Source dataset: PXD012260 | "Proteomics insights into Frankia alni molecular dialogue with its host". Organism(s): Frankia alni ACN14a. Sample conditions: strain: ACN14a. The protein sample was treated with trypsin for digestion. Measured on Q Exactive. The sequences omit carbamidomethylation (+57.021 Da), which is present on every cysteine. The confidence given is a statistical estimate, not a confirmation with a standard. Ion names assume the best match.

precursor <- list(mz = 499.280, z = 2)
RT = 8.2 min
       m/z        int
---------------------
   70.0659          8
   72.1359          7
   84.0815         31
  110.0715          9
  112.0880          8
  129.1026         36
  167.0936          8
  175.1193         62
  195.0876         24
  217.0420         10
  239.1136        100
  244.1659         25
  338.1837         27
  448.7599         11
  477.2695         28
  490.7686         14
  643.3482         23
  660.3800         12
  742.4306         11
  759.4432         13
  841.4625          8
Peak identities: 239.1136 b2, 175.1193 y1, 338.1837 b3, 643.3482 y5-NH3, 490.7686 parent-NH3^2+, 759.4432 y6, 660.3800 y5, 448.7599 y7^2+, 742.4306 y6-NH3, 110.0715 immonium H, 112.0880 immonium R-NH3
Candidate: THVSELRR
Estimated confidence: 0.99
Chemical formula: C41H72N16O13
Backbone bonds with an ion: 4 of 7
Protein match: Transcriptional regulator (FRAAL2174, Q0RNR3)
Residues: 70-77
Taxon: Frankia alni
Neutral mass: 996.545 Da
Order not fixed by the main ion series: S4-R7